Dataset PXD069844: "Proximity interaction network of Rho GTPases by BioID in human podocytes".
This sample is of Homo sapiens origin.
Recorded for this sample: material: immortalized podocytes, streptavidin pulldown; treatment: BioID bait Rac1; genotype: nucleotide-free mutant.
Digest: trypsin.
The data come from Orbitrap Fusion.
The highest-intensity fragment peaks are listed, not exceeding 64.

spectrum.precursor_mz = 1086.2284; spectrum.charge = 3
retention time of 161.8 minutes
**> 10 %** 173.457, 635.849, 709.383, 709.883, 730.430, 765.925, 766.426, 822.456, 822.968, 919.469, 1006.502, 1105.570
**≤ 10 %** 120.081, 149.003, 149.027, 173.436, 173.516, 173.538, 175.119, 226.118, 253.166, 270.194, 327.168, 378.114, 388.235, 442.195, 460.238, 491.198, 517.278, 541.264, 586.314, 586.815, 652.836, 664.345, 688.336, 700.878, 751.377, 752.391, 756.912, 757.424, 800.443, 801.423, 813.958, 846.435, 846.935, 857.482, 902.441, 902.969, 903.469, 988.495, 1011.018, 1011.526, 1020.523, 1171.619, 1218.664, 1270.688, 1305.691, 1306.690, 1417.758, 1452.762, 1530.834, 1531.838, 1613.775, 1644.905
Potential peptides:
1) LRPLSYPQTDVFLIC(+58.01)FSLVSPASFENVR (confident)
Formula: C150H230N36O43S | Cleavages seen: 18 of 27 | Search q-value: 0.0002 | Precursor neutral mass: 3255.663 Da
Assigned peaks: {"175.119": "y1", "388.235": "y3", "517.278": "y4", "664.345": "y5", "751.377": "y6", "919.469": "y8", "460.238": "y8^2", "1006.502": "y9", "1105.570": "y10", "1218.664": "y11", "1305.691": "y12", "1452.762": "y13", "1613.775": "y14", "270.194": "b2", "730.430": "b6", "1171.619": "b10", "586.314": "b10^2", "1270.688": "b11", "635.849": "b11^2", "1417.758": "b12", "709.383": "b12^2", "1530.834": "b13", "765.925": "b13^2", "902.969": "b15^2", "902.441": "y8-NH3", "988.495": "y9-H2O", "253.166": "b2-NH3", "756.912": "b13-H2O^2", "813.958": "b14-NH3^2", "1011.018": "b17-H2O^2", "226.118": "PQ internal", "327.168": "PQT internal", "442.195": "PQTD internal", "541.264": "PQTDV internal", "688.336": "PQTDVF internal", "120.081": "immonium F", "586.815": "b10^2 isotope", "709.883": "b12^2 isotope", "766.426": "b13^2 isotope", "903.469": "b15^2 isotope", "1011.526": "b17-H2O^2 isotope", "1306.690": "y12 isotope", "1531.838": "b13 isotope"}